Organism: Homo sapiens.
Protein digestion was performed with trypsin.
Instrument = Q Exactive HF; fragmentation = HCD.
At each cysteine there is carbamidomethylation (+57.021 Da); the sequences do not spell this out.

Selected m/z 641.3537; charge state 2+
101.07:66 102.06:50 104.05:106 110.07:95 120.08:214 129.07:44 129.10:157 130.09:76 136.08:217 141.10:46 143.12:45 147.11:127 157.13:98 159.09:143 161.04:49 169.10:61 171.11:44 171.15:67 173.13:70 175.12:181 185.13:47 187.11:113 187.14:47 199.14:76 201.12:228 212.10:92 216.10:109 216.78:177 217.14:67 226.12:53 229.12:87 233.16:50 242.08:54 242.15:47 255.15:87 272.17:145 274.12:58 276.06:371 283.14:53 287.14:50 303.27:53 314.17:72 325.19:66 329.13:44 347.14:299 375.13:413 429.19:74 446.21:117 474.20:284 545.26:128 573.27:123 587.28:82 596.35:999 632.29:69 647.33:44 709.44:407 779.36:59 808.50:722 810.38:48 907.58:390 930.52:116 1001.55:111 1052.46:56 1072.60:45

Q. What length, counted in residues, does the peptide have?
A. Peptide length = 12 residues.

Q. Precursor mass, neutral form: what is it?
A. 1280.693 Da, calculated as (m/z − 1.00728) × 2.

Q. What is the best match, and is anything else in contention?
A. CDVVVIPAGVPR
P(correct): 0.99

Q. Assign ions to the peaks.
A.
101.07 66 int. AG-CO
102.06 50 unassigned
104.05 106 unassigned
110.07 95 unassigned
120.08 214 unassigned
129.07 44 int. AG
129.10 157 unassigned
130.09 76 unassigned
136.08 217 unassigned
141.10 46 int. PA-CO
143.12 45 unassigned
147.11 127 unassigned
157.13 98 unassigned
159.09 143 unassigned
161.04 49 unassigned
169.10 61 int. PA
171.11 44 unassigned
171.15 67 int. VV-CO
173.13 70 unassigned
175.12 181 y1
185.13 47 unassigned
187.11 113 unassigned
187.14 47 unassigned
199.14 76 int. VV
201.12 228 unassigned
212.10 92 unassigned
216.10 109 unassigned
216.78 177 unassigned
217.14 67 unassigned
226.12 53 int. PAG
229.12 87 unassigned
233.16 50 unassigned
242.08 54 unassigned
242.15 47 unassigned
255.15 87 y2-NH3
272.17 145 y2
274.12 58 unassigned
276.06 371 b2
283.14 53 unassigned
287.14 50 unassigned
303.27 53 unassigned
314.17 72 int. DVV
325.19 66 int. PAGV
329.13 44 unassigned
347.14 299 a3
375.13 413 b3
429.19 74 unassigned
446.21 117 a4
474.20 284 b4
545.26 128 unassigned
573.27 123 b5
587.28 82 unassigned
596.35 999 y6
632.29 69 unassigned
647.33 44 unassigned
709.44 407 y7
779.36 59 unassigned
808.50 722 y8
810.38 48 unassigned
907.58 390 y9
930.52 116 unassigned
1001.55 111 unassigned
1052.46 56 unassigned
1072.60 45 unassigned